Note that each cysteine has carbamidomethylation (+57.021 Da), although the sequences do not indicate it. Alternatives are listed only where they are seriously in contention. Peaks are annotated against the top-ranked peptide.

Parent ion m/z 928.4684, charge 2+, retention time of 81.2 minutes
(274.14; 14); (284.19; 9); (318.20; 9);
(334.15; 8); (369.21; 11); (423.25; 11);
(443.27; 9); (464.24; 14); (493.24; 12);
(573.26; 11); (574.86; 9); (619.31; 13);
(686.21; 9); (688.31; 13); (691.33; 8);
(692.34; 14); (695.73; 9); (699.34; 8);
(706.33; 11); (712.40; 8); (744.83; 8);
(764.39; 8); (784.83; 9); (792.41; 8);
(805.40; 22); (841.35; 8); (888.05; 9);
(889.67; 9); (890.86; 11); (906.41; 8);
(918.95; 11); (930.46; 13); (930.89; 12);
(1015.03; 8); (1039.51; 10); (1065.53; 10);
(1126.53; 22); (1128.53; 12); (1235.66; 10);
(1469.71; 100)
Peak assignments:
ion	m/z
y7	706.33
y8	805.40
y10	1039.51
y11	1126.53
y14	1469.71
b3	274.14
y7-18	688.31
b4-18	369.21
b7-18	712.40
Putative peptide: SVSLPVFSSFVSSQGEAK (good)
Modifications: none | Bond coverage: 6 of 17

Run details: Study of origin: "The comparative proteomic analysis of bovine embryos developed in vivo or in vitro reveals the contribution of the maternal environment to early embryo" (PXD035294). The sample is from Bos taurus. The study compares the proteome of bovine embryos developed in vivo (recovered from superovulated, inseminated donors) with embryos produced in vitro, to assess the maternal contribution to early development. Pools of 4 grade-1 embryos at five stages (4-6 cell, 8-12 cell, morula, compact morula, blastocyst) were analysed by label-free quantitative nanoLC-MS/MS, with 3-4 pools per origin and stage. The digesting enzyme was trypsin. MS/MS acquired on timsTOF.